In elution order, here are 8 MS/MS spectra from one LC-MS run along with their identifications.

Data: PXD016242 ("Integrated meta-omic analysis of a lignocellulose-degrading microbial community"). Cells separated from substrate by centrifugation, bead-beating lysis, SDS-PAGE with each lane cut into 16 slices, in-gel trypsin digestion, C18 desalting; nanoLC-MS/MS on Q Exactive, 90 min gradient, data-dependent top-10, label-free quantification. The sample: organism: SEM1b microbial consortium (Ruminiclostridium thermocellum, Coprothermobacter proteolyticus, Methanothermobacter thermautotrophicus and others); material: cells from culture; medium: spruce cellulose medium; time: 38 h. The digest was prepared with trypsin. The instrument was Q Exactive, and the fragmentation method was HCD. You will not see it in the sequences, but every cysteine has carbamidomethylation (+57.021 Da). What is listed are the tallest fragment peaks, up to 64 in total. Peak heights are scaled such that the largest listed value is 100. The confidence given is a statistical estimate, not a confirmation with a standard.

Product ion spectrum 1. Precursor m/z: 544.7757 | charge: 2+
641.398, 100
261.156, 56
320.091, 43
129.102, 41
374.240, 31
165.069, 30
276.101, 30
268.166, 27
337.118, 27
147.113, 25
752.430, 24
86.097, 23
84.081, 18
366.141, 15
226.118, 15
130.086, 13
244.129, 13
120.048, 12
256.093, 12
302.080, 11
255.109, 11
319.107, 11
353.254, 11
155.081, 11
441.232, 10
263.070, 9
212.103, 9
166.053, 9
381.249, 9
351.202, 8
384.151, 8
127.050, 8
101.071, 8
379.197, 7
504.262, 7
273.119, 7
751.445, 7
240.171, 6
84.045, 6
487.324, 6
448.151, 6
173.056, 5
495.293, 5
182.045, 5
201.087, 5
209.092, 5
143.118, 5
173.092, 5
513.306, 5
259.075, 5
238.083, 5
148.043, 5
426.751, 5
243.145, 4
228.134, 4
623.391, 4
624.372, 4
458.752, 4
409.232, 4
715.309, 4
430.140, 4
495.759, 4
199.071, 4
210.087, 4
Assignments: 147.113 y1 +K, 261.156 y2 +N, 374.240 y3 +I, 487.324 y4 +I, 641.398 y6 +PG, 458.752 y8^2 +M(ox)Q, 173.056 b2 +GD, 320.091 b3 +M(ox), 448.151 b4 +Q, 715.309 b7 +PGI, 129.102 y1-H2O, 130.086 y1-NH3, 243.145 y2-H2O, 244.129 y2-NH3, 624.372 y6-NH3, 752.430 y7-NH3, 426.751 y8-CH4SO^2, 256.093 b3-CH4SO, 302.080 b3-H2O, 384.151 b4-CH4SO, 430.140 b4-H2O, 155.081 PG internal, 226.118 QP internal, 228.134 IN internal, 263.070 DM(ox) internal, 268.166 PGI internal, 276.101 M(ox)Q internal, 381.249 PGII internal, 495.293 PGIIN internal, 84.045 imm Q-NH3, 84.081 imm K-NH3, 86.097 imm L/I, 101.071 imm Q
Putative peptide: GDM(ox)QPGIINK
Confidence: high
Also possible: none in contention
Molecular formula: C45H77N13O16S; Cleavages seen: 7 of 9; Protein match: 5,10-methenyltetrahydromethanopterin hydrogenase (hmd, Q50758); Residues whose order the peaks leave open: G1-D2, P5-G6

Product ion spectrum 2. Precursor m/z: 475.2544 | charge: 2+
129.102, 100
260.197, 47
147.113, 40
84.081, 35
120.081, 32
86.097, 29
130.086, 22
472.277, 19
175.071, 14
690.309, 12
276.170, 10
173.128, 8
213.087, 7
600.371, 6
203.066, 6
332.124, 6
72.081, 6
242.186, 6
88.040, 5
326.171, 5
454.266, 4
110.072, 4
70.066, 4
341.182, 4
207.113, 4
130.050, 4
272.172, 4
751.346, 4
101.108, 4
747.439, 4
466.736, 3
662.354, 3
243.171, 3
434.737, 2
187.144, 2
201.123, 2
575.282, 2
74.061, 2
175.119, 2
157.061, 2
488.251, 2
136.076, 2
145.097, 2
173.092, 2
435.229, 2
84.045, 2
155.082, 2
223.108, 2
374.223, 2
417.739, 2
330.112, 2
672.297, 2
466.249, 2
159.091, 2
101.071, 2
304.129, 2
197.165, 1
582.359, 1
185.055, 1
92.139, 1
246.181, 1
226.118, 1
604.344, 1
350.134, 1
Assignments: 147.113 y1 +K, 260.197 y2 +L, 472.277 y4 +PD, 600.371 y5 +K, 747.439 y6 +F, 374.223 y6^2, 417.739 y7^2 +S, 203.066 b2 +DS, 350.134 b3 +F, 575.282 b5 +KP, 690.309 b6 +D, 129.102 y1-H2O, 130.086 y1-NH3, 242.186 y2-H2O, 243.171 y2-NH3, 454.266 y4-H2O, 582.359 y5-H2O, 185.055 b2-H2O, 332.124 b3-H2O, 672.297 b6-H2O, 88.040 a1, 175.071 a2, 466.249 parent-H2O^2, 466.736 parent-NH3^2, 213.087 PD internal, 276.170 FK internal, 326.171 PDL internal, 341.182 KPD internal, 488.251 FKPD internal, 70.066 imm P, 84.081 imm K-NH3, 86.097 imm L/I, 101.108 imm K, 120.081 imm F
Putative peptide: DSFKPDLK
Confidence: high
Also possible: none in contention
Molecular formula: C43H68N10O14; Cleavages seen: 7 of 7; Protein match: Aminotransferase (Cthe_0580, A3DCY7); Residues whose order the peaks leave open: none

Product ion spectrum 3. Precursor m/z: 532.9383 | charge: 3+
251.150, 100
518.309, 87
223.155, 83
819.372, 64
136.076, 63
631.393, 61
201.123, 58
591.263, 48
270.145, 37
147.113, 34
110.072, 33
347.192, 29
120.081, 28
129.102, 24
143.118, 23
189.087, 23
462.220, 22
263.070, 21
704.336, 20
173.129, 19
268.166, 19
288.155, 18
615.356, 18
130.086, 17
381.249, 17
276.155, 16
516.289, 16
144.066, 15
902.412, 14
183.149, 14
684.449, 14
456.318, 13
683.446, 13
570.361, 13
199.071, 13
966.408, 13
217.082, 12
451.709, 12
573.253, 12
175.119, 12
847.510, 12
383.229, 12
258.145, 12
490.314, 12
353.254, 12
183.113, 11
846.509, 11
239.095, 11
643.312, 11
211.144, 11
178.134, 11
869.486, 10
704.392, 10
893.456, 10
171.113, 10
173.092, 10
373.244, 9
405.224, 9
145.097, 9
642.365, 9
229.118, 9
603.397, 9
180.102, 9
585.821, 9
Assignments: 147.113 y1 +K, 276.155 y2 +E, 347.192 y3 +A, 462.220 y4 +D, 591.263 y5 +E, 819.372 y7 +DI, 966.408 y8 +M(ox), 251.150 b2 +HI, 518.309 b5 +PLG, 631.393 b6 +L, 893.456 b8 +M(ox)D, 129.102 y1-H2O, 130.086 y1-NH3, 258.145 y2-H2O, 573.253 y5-H2O, 902.412 y8-CH4SO, 223.155 a2, 490.314 a5, 603.397 a6, 143.118 LG-CO internal, 171.113 LG internal, 183.149 IP-CO internal, 201.123 DI-CO internal, 211.144 IP internal, 229.118 DI internal, 263.070 M(ox)D internal, 268.166 PLG internal, 381.249 IPLG internal, 643.312 PLGLM(ox)D internal, 110.072 imm H
Putative peptide: HIPLGLM(ox)DIEDAEK
Confidence: high
Also possible: none in contention
Molecular formula: C69H113N17O24S; Cleavages seen: 10 of 13; Protein match: Probable D-serine dehydratase (dsdA, B5Y6G7); Residues whose order the peaks leave open: H1-I2, P3-G5

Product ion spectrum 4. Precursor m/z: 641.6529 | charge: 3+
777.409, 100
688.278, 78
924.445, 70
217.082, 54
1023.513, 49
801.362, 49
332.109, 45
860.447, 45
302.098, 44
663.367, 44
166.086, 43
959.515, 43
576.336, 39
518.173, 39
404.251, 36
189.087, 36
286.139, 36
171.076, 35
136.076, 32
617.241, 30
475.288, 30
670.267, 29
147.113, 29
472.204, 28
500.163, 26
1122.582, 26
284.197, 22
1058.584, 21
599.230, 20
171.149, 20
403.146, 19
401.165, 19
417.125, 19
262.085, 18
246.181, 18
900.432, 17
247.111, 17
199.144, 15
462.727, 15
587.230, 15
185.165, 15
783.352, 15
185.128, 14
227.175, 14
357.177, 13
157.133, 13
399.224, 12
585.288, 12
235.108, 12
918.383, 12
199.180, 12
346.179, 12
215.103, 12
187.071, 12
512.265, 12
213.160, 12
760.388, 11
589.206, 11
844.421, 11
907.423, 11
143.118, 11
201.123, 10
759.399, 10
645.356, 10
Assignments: 147.113 y1 +K, 246.181 y2 +V, 404.251 y4 +GT, 475.288 y5 +A, 576.336 y6 +T, 663.367 y7 +S, 777.409 y8 +N, 924.445 y9 +M(ox), 462.727 y9^2, 1023.513 y10 +V, 512.265 y10^2, 1122.582 y11 +V, 217.082 b2 +TD, 332.109 b3 +D, 403.146 b4 +A, 518.173 b5 +D, 617.241 b6 +V, 688.278 b7 +A, 801.362 b8 +I, 900.432 b9 +V, 645.356 y7-H2O, 759.399 y8-H2O, 760.388 y8-NH3, 860.447 y9-CH4SO, 907.423 y9-NH3, 959.515 y10-CH4SO, 1058.584 y11-CH4SO, 500.163 b5-H2O, 599.230 b6-H2O, 670.267 b7-H2O, 783.352 b8-H2O, 189.087 a2, 157.133 AI-CO internal, 171.149 VV-CO internal, 185.128 AI internal, 185.165 IV-CO internal, 187.071 DA internal, 199.144 VV internal, 201.123 TV internal, 213.160 IV internal, 215.103 DV internal, 247.111 VM(ox) internal, 262.085 M(ox)N internal, 284.197 VAI internal, 286.139 ADV internal, 302.098 DDA internal, 346.179 VVM(ox) internal, 357.177 ADVA internal, 399.224 DVAI internal, 401.165 DADV internal, 417.125 DDAD internal
Putative peptide: TDDADVAIVVM(ox)NSTAGTVK
Confidence: high
Also possible: none in contention
Molecular formula: C79H135N21O32S; Cleavages seen: 16 of 18; Protein match: Pyruvate flavodoxin/ferredoxin oxidoreductase domain protein (Cthe_2392, A3DI15); Residues whose order the peaks leave open: T1-D2, G16-T17

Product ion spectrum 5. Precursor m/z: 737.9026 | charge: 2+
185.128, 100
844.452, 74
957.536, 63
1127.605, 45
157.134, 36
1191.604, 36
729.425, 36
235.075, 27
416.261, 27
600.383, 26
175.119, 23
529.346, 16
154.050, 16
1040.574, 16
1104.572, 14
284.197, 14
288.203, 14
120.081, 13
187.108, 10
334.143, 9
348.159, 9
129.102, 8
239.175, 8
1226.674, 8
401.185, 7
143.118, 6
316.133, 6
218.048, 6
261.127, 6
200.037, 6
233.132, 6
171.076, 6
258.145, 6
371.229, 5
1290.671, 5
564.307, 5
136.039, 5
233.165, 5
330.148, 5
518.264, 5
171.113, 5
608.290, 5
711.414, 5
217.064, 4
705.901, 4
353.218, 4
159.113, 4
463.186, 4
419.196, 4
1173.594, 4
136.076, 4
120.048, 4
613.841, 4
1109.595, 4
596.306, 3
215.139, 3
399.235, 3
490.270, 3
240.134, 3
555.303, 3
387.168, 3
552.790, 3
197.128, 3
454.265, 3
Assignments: 175.119 y1 +R, 288.203 y2 +L, 416.261 y3 +Q, 529.346 y4 +I, 600.383 y5 +A, 729.425 y6 +E, 844.452 y7 +D, 957.536 y8 +L, 1104.572 y9 +M(ox), 552.790 y9^2, 1191.604 y10 +S, 596.306 y10^2, 1290.671 y11 +V, 185.128 b2 +LA, 284.197 b3 +V, 371.229 b4 +S, 518.264 b5 +M(ox), 399.235 y3-NH3, 711.414 y6-H2O, 1040.574 y9-CH4SO, 1127.605 y10-CH4SO, 1173.594 y10-H2O, 564.307 y10-CH4SO^2, 1226.674 y11-CH4SO, 353.218 b4-H2O, 454.265 b5-CH4SO, 157.134 a2, 490.270 a5, 705.901 parent-CH4SO^2, 143.118 AV-CO internal, 159.113 VS-CO internal, 171.113 AV internal, 187.108 VS internal, 217.064 SM(ox)-H2O internal, 233.132 M(ox)L-CO internal, 235.075 SM(ox) internal, 240.134 AVS-H2O internal, 258.145 AVS internal, 261.127 M(ox)L internal, 316.133 VSM(ox)-H2O internal, 330.148 SM(ox)L-H2O internal, 334.143 VSM(ox) internal, 348.159 SM(ox)L internal, 463.186 SM(ox)LD internal
Putative peptide: LAVSM(ox)LDEAIQLR
Confidence: high
Also possible: none in contention
Molecular formula: C63H111N17O21S; Cleavages seen: 11 of 12; Residues whose order the peaks leave open: L1-A2

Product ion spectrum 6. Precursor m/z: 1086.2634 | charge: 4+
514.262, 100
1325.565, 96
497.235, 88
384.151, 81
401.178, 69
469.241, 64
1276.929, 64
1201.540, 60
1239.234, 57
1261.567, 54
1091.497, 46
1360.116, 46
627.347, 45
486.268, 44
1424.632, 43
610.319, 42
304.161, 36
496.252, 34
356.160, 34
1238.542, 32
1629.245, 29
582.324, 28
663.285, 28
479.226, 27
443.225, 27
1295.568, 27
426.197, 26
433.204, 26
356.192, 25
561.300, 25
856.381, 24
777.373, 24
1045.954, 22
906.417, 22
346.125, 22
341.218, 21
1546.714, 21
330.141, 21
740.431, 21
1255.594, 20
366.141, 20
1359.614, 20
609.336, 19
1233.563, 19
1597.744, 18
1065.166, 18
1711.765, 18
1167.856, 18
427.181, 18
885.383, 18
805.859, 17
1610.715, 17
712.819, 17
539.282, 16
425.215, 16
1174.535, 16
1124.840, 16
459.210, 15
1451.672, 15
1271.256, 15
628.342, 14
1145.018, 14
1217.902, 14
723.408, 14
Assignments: 304.161 y2 +ER, 433.204 y3 +E, 561.300 y4 +K, 777.373 y6 +SE, 906.417 y7 +E, 1091.497 y9 +GQ, 1238.542 y10 +M(ox), 1325.565 y11 +S, 663.285 y11^2, 1424.632 y12 +V, 712.819 y12^2, 1610.715 y13 +W, 805.859 y13^2, 1711.765 y14 +T, 856.381 y14^2, 1045.954 y17^2 +YTD, 1145.018 y19^2 +VV, 1295.568 y22^2 +DAD, 1359.614 y23^2 +K, 1451.672 y25^2 +AI, 1629.245 y28^2 +PEE, 1124.840 y29^3 +D, 1167.856 y30^3 +E, 1201.540 y31^3 +T, 1239.234 y32^3 +L, 1276.929 y33^3 +L, 401.178 b5, 514.262 b6 +I, 627.347 b7 +L, 740.431 b8 +L, 1174.535 y10-CH4SO, 1261.567 y11-CH4SO, 1546.714 y13-CH4SO, 384.151 b5-NH3, 496.252 b6-H2O, 497.235 b6-NH3, 609.336 b7-H2O, 610.319 b7-NH3, 723.408 b8-NH3, 486.268 a6, 330.141 SGAN internal, 341.218 NIL internal, 346.125 TED internal, 356.192 GANI internal, 427.181 PEEA internal, 459.210 LTED internal, 1360.116 y23^2 M+1
Putative peptide: ASGANILLTEDPEEAIKDADVVYTDTWVSM(ox)GQESEKEER
Confidence: high
Also possible: none in contention
Molecular formula: C184H289N47O72S; Cleavages seen: 23 of 38; Protein match: Ornithine carbamoyltransferase (Cthe_1869, A3DGL1); Residues whose order the peaks leave open: A1-N5, P12-E14, A15-I16, D18-D20, Y23-D25, G31-Q32, S34-E35, E38-R39

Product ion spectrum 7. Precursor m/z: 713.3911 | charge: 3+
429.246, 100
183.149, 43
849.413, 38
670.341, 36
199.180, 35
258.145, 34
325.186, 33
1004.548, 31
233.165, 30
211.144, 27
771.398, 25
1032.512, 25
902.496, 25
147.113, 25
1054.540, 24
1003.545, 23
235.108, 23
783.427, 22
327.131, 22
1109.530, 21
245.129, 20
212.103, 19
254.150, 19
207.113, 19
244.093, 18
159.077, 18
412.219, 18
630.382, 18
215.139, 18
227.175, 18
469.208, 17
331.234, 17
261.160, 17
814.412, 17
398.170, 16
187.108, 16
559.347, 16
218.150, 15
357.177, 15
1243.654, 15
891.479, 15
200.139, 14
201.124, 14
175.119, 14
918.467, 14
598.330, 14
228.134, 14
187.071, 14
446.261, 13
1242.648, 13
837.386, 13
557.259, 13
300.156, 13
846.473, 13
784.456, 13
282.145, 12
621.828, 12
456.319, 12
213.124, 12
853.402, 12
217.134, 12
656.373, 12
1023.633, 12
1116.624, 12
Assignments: 147.113 y1 +K, 218.150 y2 +A, 429.246 y4 +PN, 656.373 y6 +NI, 771.398 y7 +D, 918.467 y8 +F, 1032.512 y9 +N, 1242.648 y11 +PL, 621.828 y11^2, 227.175 b2 +LI, 670.341 b6, 783.427 b7 +L, 200.139 y2-H2O, 201.124 y2-NH3, 412.219 y4-NH3, 199.180 a2, 325.186 PLN internal, 357.177 NEL internal, 1243.654 y11 M+1
Putative peptide: LIAENELLPLNFDNIPNAK
Confidence: high
Also possible: none in contention
Molecular formula: C97H156N24O30; Cleavages seen: 11 of 18; Protein match: Extracellular solute-binding protein family 1 (Cthe_0747, A3DDF3); Residues whose order the peaks leave open: A3-E6, P9-L10, N14-I15, P16-N17

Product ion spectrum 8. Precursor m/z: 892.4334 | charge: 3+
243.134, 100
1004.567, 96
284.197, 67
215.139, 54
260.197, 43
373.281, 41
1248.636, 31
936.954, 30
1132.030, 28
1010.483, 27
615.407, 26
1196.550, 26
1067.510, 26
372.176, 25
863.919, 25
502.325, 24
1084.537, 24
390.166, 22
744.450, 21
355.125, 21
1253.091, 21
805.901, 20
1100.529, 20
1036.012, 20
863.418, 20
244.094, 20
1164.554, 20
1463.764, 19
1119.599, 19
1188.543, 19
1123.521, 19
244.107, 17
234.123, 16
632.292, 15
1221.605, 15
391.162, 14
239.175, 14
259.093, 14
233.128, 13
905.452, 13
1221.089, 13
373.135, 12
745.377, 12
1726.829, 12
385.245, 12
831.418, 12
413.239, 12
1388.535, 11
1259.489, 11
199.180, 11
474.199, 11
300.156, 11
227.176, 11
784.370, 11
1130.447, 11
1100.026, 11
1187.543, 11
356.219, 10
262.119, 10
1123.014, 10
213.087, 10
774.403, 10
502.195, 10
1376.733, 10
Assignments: 260.197 y2 +LK, 373.281 y3 +L, 502.325 y4 +E, 615.407 y5 +L, 744.450 y6 +E, 1004.567 y8 +PY, 1119.599 y9 +D, 1248.636 y10 +E, 1376.733 y11 +K, 1463.764 y12 +S, 805.901 y13^2 +M(ox), 863.418 y14^2 +D, 936.954 y15^2 +F, 1010.483 y16^2 +F, 1067.510 y17^2 +N, 1132.030 y18^2 +E, 1196.550 y19^2 +E, 1253.091 y20^2 +L, 284.197 b3 +GIL, 413.239 b4 +E, 831.418 y14-CH4SO^2, 1100.026 y18-CH4SO^2, 1123.014 y18-H2O^2, 1123.521 y18-NH3^2, 1164.554 y19-CH4SO^2, 1187.543 y19-H2O^2, 1221.089 y20-CH4SO^2, 385.245 a4, 199.180 IL-CO internal, 213.087 DP internal, 215.139 LE-CO internal, 227.176 IL internal, 234.123 NF-CO internal, 243.134 LE internal, 244.094 EN internal, 259.093 EE internal, 262.119 NF internal, 355.125 EEN-H2O internal, 356.219 ILE internal, 372.176 LEE internal, 373.135 EEN internal, 390.166 PYE internal, 391.162 ENF internal, 632.292 PYELE internal, 745.377 PYELEL internal, 863.919 y14^2 M+1, 1100.529 y18-CH4SO^2 M+1
Putative peptide: GILEENFFDM(ox)SKEDPYELELLK
Confidence: high
Also possible: none in contention
Molecular formula: C121H183N25O41S; Cleavages seen: 18 of 21; Protein match: Pyrophosphate--fructose 6-phosphate 1-phosphotransferase (pfp, A3DCA6); Residues whose order the peaks leave open: G1-I2, P15-Y16, L21-K22